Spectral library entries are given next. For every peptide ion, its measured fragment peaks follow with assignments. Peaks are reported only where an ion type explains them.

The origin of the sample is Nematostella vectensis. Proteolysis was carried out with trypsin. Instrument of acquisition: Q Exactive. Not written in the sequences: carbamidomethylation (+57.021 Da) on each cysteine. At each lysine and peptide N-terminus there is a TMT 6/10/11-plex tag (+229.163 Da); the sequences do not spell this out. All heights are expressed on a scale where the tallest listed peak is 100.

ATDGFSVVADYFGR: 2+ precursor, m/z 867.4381
112.087	8	imm. R-NH3
120.081	20	imm. F
136.075	23	imm. Y
157.108	4	y1-H2O
158.092	12	y1-NH3
175.118	34	y1
215.113	8	y2-NH3
230.169	68	cleaved tag
232.140	8	y2
273.211	20	a1
283.143	7	int YF-CO
286.139	5	int VAD
301.206	28	b1
311.138	4	int YF
350.133	4	int ADY
362.181	12	y3-NH3
374.259	4	a2
379.207	7	y3
402.254	9	b2
517.280	58	b3
525.243	4	y4-NH3
542.270	100	y4
574.301	10	b4
640.270	4	y5-NH3
657.296	6	y5
693.375	10	a5
721.369	15	b5
728.333	6	y6
780.406	4	a6
790.391	14	b6-H2O
808.400	25	b6
827.401	8	y7
879.474	5	a7
889.459	19	b7-H2O
907.468	27	b7
926.468	6	y8
1006.535	15	b8
1013.503	10	y9
1077.572	6	b9
1160.571	5	y10
1192.601	35	b10
1217.591	59	y11
1332.616	9	y12
1355.659	4	b11
1433.666	16	y13
ID confidence: secure

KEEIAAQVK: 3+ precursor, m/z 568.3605
101.071	6	imm. Q
200.102	5	int AQ
230.169	48	cleaved tag
376.274	44	y1
475.342	32	y2
559.431	6	a1
562.354	8	precursor-H2O 3+
585.389	5	y3-H2O
586.374	9	y3-NH3
587.426	3	b1
603.400	19	y3
674.437	28	y4
688.473	10	a2
716.468	24	b2
745.474	26	y5
817.515	28	a3
845.510	100	b3
858.557	9	y6
930.599	32	a4
958.594	43	b4
987.599	5	y7
1001.636	13	a5
1029.631	64	b5
1072.673	7	a6
1100.667	39	b6
1116.641	4	y8
1200.730	12	a7
1228.724	43	b7
1327.793	12	b8
ID confidence: secure

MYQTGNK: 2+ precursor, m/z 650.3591
136.075	4	imm. Y
230.169	100	cleaved tag
292.128	2	int YQ
333.214	20	a1
361.209	39	b1
376.274	17	y1
473.292	1	y2-NH3
490.317	7	y2
496.277	6	a2
524.272	21	b2
547.339	20	y3
624.335	6	a3
630.374	1	y4-H2O
641.353	5	precursor-H2O 2+
641.845	12	precursor-NH3 2+
648.385	27	y4
652.330	23	b3
725.382	4	a4
753.377	11	b4
758.431	2	y5-H2O
759.417	6	y5-NH3
776.443	12	y5
810.398	5	b5
896.443	2	a6
921.493	1	y6-H2O
924.441	7	b6
939.507	26	y6
ID confidence: secure

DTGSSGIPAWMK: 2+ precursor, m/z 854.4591
159.091	9	imm. W
230.169	100	cleaved tag
345.196	22	b1
355.175	4	int PAW
355.194	5	int SGIP
376.274	48	y1
418.249	6	a2
446.244	7	b2
503.269	5	b3
507.314	22	y2
590.297	7	b4
677.328	7	b5
693.394	18	y3
706.356	4	a6
716.334	7	b6-H2O
734.349	49	b6
764.427	4	y4
819.438	25	a7
845.453	9	precursor-H2O 2+
847.432	48	b7
861.482	76	y5
944.484	4	b8
1015.522	14	b9
1031.580	6	y7
1173.602	4	a10
1201.595	6	b10
1262.663	4	y10
1363.717	6	y11
ID confidence: secure

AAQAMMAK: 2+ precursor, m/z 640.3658
101.071	4	imm. Q
104.053	3	imm. M
230.169	100	cleaved tag
271.139	4	int AQA
273.211	16	a1
301.206	28	b1
344.247	7	a2
372.243	18	b2
376.274	26	y1
447.311	14	y2
472.306	5	a3
500.301	23	b3
543.339	3	a4
571.339	20	b4
578.351	14	y3
674.381	3	a5
702.376	15	b5
709.392	9	y4
780.430	10	y5
833.419	10	b6
904.453	3	b7
908.487	3	y6
979.518	4	y7
ID confidence: secure

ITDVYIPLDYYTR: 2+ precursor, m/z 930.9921
112.086	6	imm. R-NH3
136.074	27	imm. Y
158.090	7	y1-NH3
175.117	36	y1
183.147	5	int IP-CO
211.141	4	int IP
230.167	100	cleaved tag
259.137	12	y2-NH3
265.115	3	int YT
276.163	5	y2
315.255	30	a1
316.146	5	int TDV
326.167	24	int PLD
343.250	33	b1
422.198	4	y3-NH3
439.224	4	y3
444.296	8	b2
489.228	6	int PLDY
559.322	64	b3
585.257	3	y4-NH3
602.285	70	y4
630.394	3	a4
658.388	26	b4
717.310	3	y5
793.454	6	a5
821.450	38	b5
906.539	3	a6
910.419	5	y7-NH3
927.446	17	y7
934.533	23	b6
1040.526	4	y8
1203.589	6	y9
1259.699	4	b9
1302.658	11	y10
1518.727	5	y12
ID confidence: secure